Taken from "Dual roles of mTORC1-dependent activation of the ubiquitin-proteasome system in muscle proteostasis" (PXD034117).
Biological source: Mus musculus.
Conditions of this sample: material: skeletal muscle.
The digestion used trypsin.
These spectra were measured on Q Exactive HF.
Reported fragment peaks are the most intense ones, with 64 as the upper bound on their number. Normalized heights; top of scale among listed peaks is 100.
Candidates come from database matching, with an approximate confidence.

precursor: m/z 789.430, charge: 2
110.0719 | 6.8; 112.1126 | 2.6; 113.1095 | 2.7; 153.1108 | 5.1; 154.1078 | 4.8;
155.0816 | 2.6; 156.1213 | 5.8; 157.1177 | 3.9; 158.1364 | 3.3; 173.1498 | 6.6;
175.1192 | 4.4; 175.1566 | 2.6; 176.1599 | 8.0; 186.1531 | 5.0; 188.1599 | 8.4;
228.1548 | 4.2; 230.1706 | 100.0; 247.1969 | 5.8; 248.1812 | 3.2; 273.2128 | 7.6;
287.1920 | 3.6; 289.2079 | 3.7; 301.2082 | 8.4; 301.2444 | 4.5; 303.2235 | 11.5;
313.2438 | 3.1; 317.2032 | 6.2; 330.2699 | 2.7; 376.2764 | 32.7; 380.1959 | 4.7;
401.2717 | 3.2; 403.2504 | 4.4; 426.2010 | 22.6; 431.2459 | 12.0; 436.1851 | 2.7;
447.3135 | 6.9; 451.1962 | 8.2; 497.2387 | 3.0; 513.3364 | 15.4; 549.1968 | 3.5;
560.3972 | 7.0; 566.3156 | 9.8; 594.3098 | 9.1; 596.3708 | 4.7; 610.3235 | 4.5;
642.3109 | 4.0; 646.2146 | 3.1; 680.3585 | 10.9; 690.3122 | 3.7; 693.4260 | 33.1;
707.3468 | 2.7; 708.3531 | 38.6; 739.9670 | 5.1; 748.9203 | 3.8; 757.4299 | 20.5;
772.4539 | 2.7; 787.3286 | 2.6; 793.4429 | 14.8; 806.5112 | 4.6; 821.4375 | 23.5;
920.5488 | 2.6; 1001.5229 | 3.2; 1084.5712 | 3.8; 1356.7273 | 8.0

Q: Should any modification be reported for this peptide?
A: Yes, modified as follows: a TMT 6/10/11-plex tag on the N-terminus, oxidation on M7 and a TMT 6/10/11-plex tag on K9.

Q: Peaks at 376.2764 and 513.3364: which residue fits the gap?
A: Taking the difference yields 137.0600, in agreement with histidine (H), residue mass 137.0589.

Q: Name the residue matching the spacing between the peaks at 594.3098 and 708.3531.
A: The gap equals 114.0433 and corresponds to asparagine (N), which has a residue mass of 114.0429.

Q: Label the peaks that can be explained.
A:
ion	m/z
y1	376.2764
y2	513.3364
y4	757.4299
b1	317.2032
b2	431.2459
b3	594.3098
b4	708.3531
b5	821.4375
y3-CH4SO	596.3708
y4-CH4SO	693.4260
y5-CH4SO	806.5112
y6-CH4SO	920.5488
b7-CH4SO	1001.5229
a1	289.2079
a2	403.2504
a3	566.3156
a4	680.3585
a5	793.4429
immonium H	110.0719
tag ion	230.1706

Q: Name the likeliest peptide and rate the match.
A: [+229.1629]-SNYNLPM[+15.9949]HK[+229.1629]
Probability correct: 0.99

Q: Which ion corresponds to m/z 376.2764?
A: The peak at m/z 376.2764 belongs to y1, i.e. the last residue (K), charge 1+.

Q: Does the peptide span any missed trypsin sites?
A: No, none.